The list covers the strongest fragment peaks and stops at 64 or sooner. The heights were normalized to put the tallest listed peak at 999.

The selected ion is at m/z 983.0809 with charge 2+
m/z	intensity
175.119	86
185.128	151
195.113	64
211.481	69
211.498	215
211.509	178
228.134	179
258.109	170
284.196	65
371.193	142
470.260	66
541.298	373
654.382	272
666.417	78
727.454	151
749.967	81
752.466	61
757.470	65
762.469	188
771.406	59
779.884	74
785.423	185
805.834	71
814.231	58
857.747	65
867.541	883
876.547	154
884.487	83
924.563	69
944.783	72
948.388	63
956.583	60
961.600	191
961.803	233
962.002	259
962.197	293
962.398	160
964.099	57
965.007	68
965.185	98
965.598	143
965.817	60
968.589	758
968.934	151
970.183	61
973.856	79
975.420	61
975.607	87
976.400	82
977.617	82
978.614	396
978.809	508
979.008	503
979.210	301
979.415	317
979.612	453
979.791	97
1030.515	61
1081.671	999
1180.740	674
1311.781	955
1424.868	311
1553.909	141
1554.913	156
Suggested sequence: ALVQEIMVITPAIANLIR
Confidence: 99%
Competing matches: -
Modified residues: none
Formula: C89H157N23O24S
Calculated monoisotopic mass: 1964.1493 Da
Error: -1.0 ppm
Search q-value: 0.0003
Source protein: Twitching motility protein (pilT, P74463)
Protein positions: 286-303
Protein's organism: Synechocystis sp.
Measured neutral mass: 1964.147 Da
Residues whose order the peaks leave open: A1-L2, P11-I17
Assignments: y1 (175.119); y8 (867.541); y9 (968.589); y10 (1081.671); y11 (1180.740); y12 (1311.781); y13 (1424.868); y14 (1553.909); b2 (185.128); b3 (284.196); b5 (541.298); b6 (654.382); b7 (785.423); b8 (884.487); internal VQ (228.134); internal QE (258.109); internal QEI (371.193); internal LVQE (470.260); y14 iso1 (1554.913)

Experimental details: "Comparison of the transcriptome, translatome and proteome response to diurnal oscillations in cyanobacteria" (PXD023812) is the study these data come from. Species sampled: Synechocystis sp. PCC 6803 substr. GT-I. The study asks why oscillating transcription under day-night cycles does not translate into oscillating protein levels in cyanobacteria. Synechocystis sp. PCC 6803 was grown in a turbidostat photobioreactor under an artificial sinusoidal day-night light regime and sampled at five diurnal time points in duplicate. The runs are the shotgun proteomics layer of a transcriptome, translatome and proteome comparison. Peptides were generated by digestion with trypsin. Which instrument and fragmentation? Q Exactive HF and HCD.